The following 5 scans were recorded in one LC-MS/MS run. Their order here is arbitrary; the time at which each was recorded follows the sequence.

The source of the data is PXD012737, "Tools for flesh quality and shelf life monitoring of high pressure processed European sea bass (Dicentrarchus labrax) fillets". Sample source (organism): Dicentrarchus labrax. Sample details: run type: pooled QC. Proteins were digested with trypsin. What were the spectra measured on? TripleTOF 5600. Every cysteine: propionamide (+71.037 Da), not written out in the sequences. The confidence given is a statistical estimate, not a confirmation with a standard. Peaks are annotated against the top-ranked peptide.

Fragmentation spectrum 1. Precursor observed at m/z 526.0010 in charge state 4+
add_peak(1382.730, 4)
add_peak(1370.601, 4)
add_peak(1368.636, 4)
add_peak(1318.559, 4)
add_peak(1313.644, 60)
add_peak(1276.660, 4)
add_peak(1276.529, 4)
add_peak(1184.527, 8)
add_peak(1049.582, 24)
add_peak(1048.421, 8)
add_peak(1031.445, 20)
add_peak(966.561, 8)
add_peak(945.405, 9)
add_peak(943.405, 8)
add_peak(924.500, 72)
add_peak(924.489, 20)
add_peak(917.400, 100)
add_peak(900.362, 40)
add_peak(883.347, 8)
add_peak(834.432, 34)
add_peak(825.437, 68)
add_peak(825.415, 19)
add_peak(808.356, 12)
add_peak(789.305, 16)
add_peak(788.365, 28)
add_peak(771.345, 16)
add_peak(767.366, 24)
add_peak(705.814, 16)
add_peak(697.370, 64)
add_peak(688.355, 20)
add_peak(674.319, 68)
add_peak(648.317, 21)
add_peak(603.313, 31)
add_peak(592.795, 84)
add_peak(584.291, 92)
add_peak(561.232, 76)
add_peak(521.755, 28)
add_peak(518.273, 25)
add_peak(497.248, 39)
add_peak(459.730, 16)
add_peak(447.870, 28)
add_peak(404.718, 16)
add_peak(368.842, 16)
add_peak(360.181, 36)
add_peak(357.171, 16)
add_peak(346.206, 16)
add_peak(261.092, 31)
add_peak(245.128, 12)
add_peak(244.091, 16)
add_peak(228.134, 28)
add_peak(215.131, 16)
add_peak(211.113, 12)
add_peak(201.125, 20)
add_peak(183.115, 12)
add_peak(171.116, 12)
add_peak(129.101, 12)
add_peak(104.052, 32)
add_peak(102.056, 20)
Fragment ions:
mz,ion
917.400,b8
584.291,y5
592.795,y10++
561.232,b5
924.500,y8
825.437,y7
674.319,b6
697.370,y6
1313.644,y11
900.362,b8-NH3
497.248,y4
104.052,immonium M
261.092,int(ME)
788.365,b7
228.134,int(LN)
518.273,y9-H2O++
648.317,y11-H2O++
102.056,immonium E
201.125,int(LS)
244.091,int(NE)
705.814,y12-NH3++
771.345,b7-NH3
Likeliest peptide: KMEGDLNEMEVQLSHANR
Confidence: 0.99
Not ruled out: none
tR = 21.2 min

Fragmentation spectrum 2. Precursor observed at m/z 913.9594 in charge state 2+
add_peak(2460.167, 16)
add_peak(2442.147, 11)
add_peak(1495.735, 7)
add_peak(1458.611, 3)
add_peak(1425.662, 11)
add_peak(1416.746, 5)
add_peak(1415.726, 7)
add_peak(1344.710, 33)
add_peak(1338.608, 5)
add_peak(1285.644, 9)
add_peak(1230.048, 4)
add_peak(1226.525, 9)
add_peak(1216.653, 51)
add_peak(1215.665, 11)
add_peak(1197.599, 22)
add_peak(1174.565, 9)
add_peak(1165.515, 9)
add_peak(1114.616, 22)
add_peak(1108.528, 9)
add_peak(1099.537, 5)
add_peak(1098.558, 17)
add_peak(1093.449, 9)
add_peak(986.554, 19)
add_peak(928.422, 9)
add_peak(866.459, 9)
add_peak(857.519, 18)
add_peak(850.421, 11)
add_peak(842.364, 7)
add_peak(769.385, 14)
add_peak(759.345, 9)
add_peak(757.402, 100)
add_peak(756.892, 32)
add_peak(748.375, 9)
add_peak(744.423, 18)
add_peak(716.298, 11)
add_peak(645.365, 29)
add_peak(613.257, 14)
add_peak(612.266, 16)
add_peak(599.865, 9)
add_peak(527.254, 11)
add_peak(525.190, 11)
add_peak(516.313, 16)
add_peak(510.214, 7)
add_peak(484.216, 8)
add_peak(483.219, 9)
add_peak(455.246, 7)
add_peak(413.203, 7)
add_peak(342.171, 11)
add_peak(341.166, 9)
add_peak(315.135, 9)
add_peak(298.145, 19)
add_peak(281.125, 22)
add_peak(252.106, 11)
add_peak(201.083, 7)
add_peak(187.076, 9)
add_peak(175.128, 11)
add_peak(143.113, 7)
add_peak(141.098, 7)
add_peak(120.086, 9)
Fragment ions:
mz,ion
1344.710,y11
756.892,y13++
645.365,y5
1114.616,y9
986.554,y8
744.423,y6
857.519,y7
516.313,y4
612.266,b7
1215.665,y10
315.135,b4
483.219,b6
748.375,y13-NH3++
1165.515,b12-NH3
1415.726,y12
1495.735,y13-NH3
Likeliest peptide: GAGEPAETQELVEIVER
Confidence: 0.99
Not ruled out: none
tR = 33.1 min

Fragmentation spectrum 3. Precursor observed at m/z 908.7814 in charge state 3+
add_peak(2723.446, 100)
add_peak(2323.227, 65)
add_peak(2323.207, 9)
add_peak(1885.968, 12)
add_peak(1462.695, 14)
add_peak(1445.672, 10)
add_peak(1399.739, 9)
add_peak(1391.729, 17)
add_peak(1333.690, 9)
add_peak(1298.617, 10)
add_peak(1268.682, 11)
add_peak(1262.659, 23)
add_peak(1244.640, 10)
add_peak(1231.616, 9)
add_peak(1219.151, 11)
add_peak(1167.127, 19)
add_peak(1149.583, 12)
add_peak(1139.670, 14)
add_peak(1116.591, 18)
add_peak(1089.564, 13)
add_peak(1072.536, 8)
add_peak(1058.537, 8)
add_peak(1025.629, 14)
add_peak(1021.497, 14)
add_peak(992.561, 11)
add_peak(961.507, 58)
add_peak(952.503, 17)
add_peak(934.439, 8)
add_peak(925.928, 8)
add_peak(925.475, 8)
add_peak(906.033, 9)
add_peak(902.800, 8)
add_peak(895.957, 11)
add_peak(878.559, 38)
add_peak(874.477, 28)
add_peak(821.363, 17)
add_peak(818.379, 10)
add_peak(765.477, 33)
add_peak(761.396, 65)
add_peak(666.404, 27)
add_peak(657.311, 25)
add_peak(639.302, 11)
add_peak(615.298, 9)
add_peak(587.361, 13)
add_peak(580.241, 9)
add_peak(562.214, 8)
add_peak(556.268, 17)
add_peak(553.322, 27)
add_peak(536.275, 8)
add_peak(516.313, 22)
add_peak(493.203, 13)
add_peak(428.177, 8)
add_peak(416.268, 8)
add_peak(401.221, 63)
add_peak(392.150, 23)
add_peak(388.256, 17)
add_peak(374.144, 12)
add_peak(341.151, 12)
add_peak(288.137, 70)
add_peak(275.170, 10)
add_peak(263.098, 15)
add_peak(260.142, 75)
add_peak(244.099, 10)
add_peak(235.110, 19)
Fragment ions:
mz,ion
761.396,y6
961.507,y8
874.477,y7
392.150,b3
1262.659,b11
516.313,y4
235.110,a2
1167.127,y20++
1116.591,y19++
1391.729,b12
821.363,b7
388.256,y3
952.503,y16++
263.098,b2
1021.497,b9
1462.695,y12
493.203,b4
587.361,y5
1089.564,y9
1149.583,b10
1885.968,y16-H2O
895.957,y15++
1445.672,y12-NH3
818.379,b14++
1244.640,b11-H2O
275.170,y2
1231.616,y21++
536.275,y9-H2O++
934.439,b8
562.214,b5-H2O
925.928,b16++
1072.536,y9-NH3
Likeliest peptide: DFETSQLLSKIEDEQSLCAQLQK
Confidence: 0.99
Not ruled out: none
Probable co-eluting peptide: CLIPNESKTPGLMENFLVIHQLR [z=3] - b2 288.137, b3 401.221, y4 553.322, y5 666.404, y6 765.477, y7 878.559, y8 1025.629, y9 1139.670, y20 2323.227
tR = 37.6 min

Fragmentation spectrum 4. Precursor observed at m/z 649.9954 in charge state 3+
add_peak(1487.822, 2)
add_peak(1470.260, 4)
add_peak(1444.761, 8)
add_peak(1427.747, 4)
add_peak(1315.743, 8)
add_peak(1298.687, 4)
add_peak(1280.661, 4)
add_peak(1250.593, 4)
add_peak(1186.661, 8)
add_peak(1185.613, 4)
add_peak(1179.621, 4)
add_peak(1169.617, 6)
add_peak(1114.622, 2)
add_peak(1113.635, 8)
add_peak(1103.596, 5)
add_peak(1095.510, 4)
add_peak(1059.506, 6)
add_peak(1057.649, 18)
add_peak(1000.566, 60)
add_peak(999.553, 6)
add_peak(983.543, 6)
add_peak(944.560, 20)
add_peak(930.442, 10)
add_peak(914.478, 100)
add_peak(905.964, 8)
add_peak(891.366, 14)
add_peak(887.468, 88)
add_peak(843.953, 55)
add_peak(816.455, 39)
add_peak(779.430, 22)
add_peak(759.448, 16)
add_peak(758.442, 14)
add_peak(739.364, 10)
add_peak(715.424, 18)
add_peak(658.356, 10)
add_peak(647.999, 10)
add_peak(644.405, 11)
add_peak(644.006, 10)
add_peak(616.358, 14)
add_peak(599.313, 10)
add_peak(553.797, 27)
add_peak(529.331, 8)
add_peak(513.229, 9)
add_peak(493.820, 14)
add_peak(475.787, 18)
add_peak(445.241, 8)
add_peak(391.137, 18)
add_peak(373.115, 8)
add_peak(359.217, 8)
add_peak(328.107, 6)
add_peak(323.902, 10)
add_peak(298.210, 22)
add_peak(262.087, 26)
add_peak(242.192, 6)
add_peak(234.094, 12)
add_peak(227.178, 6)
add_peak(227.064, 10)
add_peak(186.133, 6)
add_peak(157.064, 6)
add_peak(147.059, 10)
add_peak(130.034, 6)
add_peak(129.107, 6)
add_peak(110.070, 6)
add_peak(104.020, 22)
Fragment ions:
mz,ion
887.468,y15++
843.953,y14++
816.455,y7
262.087,b2
779.430,y13++
944.560,y8
715.424,y6
1057.649,y9
234.094,a2
147.059,a1
599.313,y5-NH3
658.356,y11++
1444.761,y12
373.115,b3-H2O
529.331,y9++
1186.661,y10
1315.743,y11
1298.687,y11-NH3
1427.747,y12-NH3
Likeliest peptide: CSELEEELKTVQNNLK
Confidence: 0.99
Not ruled out: none
tR = 30.8 min

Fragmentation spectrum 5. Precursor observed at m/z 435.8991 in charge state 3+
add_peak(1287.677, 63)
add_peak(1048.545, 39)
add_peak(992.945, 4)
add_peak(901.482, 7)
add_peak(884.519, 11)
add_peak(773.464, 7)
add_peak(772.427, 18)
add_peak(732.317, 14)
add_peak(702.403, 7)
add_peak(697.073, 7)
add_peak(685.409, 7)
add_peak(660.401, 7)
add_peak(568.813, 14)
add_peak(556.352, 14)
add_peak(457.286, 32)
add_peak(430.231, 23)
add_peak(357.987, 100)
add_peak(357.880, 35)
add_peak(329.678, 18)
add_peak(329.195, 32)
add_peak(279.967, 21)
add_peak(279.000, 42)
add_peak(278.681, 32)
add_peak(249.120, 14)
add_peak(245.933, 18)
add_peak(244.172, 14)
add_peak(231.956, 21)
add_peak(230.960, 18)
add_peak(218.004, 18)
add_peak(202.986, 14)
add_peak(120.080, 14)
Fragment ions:
mz,ion
1048.545,y9
278.681,y5++
329.195,y3
457.286,y4
772.427,y7
120.080,immonium F
556.352,y5
732.317,b6-H2O
685.409,y6
901.482,y8
Likeliest peptide: EKFESEVKGPR
Confidence: 0.99
Not ruled out: none
tR = 5.0 min